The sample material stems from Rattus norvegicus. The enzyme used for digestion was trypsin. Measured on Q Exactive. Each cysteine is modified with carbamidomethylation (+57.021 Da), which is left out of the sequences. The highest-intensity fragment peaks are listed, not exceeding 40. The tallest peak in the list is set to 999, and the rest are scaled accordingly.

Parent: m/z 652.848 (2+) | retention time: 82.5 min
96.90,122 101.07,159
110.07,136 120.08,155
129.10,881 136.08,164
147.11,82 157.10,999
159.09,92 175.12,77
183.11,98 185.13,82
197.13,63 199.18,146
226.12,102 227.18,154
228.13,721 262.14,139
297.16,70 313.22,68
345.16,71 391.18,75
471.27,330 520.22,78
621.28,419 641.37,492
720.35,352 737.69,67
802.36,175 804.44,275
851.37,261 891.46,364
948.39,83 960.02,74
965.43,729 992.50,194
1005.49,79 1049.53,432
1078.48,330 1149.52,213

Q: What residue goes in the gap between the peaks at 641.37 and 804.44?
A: The gap is 163.07, which matches tyrosine (Y), residue mass 163.06.

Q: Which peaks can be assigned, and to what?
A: [(101.07, "imm Q"), (129.10, "a_2"), (136.08, "imm Y"), (157.10, "b_2"), (175.12, "y_1"), (226.12, "PQ internal"), (297.16, "PQA internal"), (471.27, "y_4"), (641.37, "y_6"), (804.44, "y_7"), (1049.53, "y_10")]

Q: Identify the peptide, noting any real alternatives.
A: VGVGTSYGLPQAR
Chance of being right: 0.99
Other contenders: nothing close
Probable second peptide in the scan: GVAINMVTEEDK/2 at m/z 653.32, with y_1 147.11, b_3 228.13, y_2 262.14, y_4 520.22, y_5 621.28, y_8 965.43